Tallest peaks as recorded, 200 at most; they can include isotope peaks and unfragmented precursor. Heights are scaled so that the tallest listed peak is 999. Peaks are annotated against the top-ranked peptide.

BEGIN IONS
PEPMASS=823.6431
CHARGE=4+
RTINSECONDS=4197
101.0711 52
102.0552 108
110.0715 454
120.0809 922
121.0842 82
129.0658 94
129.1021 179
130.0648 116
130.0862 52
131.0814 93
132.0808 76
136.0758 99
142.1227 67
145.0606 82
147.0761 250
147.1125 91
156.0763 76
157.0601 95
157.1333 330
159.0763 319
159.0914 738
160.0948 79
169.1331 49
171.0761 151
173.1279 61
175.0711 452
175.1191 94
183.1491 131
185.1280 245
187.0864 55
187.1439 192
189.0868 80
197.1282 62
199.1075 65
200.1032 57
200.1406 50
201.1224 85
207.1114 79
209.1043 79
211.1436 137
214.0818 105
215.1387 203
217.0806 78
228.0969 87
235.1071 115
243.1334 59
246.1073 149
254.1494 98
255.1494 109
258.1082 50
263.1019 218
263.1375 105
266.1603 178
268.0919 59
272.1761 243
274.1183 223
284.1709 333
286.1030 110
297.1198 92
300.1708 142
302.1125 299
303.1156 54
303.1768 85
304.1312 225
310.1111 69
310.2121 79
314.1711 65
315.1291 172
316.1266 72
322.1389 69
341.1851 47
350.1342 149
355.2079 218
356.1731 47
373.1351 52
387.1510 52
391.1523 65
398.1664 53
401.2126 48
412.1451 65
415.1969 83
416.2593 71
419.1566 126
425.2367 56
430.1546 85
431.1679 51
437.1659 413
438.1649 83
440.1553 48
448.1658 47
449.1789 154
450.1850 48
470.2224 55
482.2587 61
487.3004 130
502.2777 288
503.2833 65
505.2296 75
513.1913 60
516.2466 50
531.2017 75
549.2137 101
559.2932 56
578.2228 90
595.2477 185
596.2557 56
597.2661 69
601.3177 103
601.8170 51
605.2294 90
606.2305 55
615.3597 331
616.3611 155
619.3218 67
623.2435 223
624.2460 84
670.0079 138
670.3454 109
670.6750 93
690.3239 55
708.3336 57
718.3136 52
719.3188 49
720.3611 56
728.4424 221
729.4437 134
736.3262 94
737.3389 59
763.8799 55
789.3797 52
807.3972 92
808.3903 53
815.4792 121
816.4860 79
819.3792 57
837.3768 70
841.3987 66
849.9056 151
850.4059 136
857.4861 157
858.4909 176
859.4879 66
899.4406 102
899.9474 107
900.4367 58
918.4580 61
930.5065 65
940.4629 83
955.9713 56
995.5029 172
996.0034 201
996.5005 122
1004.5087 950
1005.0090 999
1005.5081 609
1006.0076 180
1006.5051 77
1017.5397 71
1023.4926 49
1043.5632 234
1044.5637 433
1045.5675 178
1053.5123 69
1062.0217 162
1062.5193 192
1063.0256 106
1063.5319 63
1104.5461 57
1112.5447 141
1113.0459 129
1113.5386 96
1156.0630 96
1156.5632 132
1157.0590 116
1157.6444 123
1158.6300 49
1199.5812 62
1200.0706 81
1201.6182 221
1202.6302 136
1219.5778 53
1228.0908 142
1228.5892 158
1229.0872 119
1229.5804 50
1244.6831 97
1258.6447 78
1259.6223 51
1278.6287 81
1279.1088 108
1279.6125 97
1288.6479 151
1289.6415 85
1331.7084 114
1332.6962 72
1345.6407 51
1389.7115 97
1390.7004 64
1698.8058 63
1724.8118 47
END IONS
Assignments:
y1 +K 147.1125
y2 +H 284.1709
y3 +A 355.2079
y4 +F 502.2777
y5 +L 615.3597
y6 +L 728.4424
y7 +S 815.4792
y8 +D 930.5065
y9 +S 1017.5397
y11 +PS 1201.6182
y11^2 601.3177
y11^3 401.2126
y12 +S 1288.6479
y15 +DH[Carbamidomethyl]T 1698.8058
y15^2 849.9056
y16^2 +V 899.4406
y18^2 +PL 1004.5087
y18^3 670.0079
y19^2 +D 1062.0217
y20^2 +T 1112.5447
y21^2 +S 1156.0630
y22^2 +S 1199.5812
y23^2 +G 1228.0908
b2 +SS 175.0711
b3 +F 322.1389
b4 +D 437.1659
b5 +W 623.2435
b6 +L 736.3262
b7 +T 837.3768
y1-H2O 129.1021
y1-NH3 130.0862
y2-H2O 266.1603
y15-NH3^2 841.3987
y18-H2O^2 995.5029
y19-NH3^2 1053.5123
y23-NH3^2 1219.5778
b2-H2O 157.0601
b3-H2O 304.1312
b4-H2O 419.1566
b5-H2O 605.2294
b6-H2O 718.3136
a2 147.0761
a5 595.2477
a6 708.3336
precursor-NH3^4 819.3792
int TG-CO 131.0814
int GS 145.0606
int TG 159.0763
int ST-H2O 171.0761
int SL-CO 173.1279
int PL-CO 183.1491
int LT-CO 187.1439
int ST 189.0868
int LT-H2O 197.1282
int SL 201.1224
int SF-CO 207.1114
int AH 209.1043
int PL 211.1436
int LT 215.1387
int TD 217.0806
int TGS-H2O 228.0969
int SF 235.1071
int TGS 246.1073
int FD 263.1019
int WL-CO 272.1761
int DW-CO 274.1183
int WL 300.1708
int DW 302.1125
int PLV 310.2121
int SFD 350.1342
int FAH 356.1731
int PSSD 387.1510
int DWL 415.1969
int DPLV 425.2367
int FDW 449.1789
int DWLT 516.2466
int PLVDH[Carbamidomethyl] 619.3218
int PLVDH[Carbamidomethyl]T 720.3611
Imm-H 110.0715
Imm-F 120.0809
Imm-W 159.0914
Imm-F iso1 121.0842
Imm-W iso1 160.0948
int DW iso1 303.1156
b4 iso1 438.1649
int FDW iso1 450.1850
y4 iso1 503.2833
a5 iso1 596.2557
y11^2 iso1 601.8170
b5-H2O iso1 606.2305
y5 iso1 616.3611
b5 iso1 624.2460
y18^3 iso1 670.3454
y18^3 iso2 670.6750
b6-H2O iso1 719.3188
y6 iso1 729.4437
y7 iso1 816.4860
y15^2 iso1 850.4059
y16^2 iso1 899.9474
y18-H2O^2 iso1 996.0034
y18-H2O^2 iso2 996.5005
y18^2 iso1 1005.0090
y18^2 iso2 1005.5081
y18^2 iso3 1006.0076
y19^2 iso1 1062.5193
y19^2 iso2 1063.0256
y19^2 iso3 1063.5319
y20^2 iso1 1113.0459
y20^2 iso2 1113.5386
y21^2 iso1 1156.5632
y21^2 iso2 1157.0590
y11 iso1 1202.6302
y23^2 iso1 1228.5892
y23^2 iso2 1229.0872
y23^2 iso3 1229.5804
y12 iso1 1289.6415
Possible peptides:
* SSFDWLTGSSTDPLVDH[Carbamidomethyl]TSPSSDSLLFAHK: 0.40
* SSFDWLTGSSTDPLVD[Carbamidomethyl]HTSPSSDSLLFAHK: 0.35
The peaks do not settle the modification site.
Observed mass: 3290.543 Da

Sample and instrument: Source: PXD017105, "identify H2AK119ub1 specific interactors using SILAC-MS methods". In terms of species, the sample is from Homo sapiens. Experimental condition: strain: HEK293T; material: nuclear extract pull-down; extract: mononucleosome pull-down, in-gel digest; bait: H2AK119ub1 mononucleosome and unmodified H2A mononucleosome mixed. Protease for the digest: trypsin. Peptides were fragmented with HCD and the spectra were recorded on Q Exactive.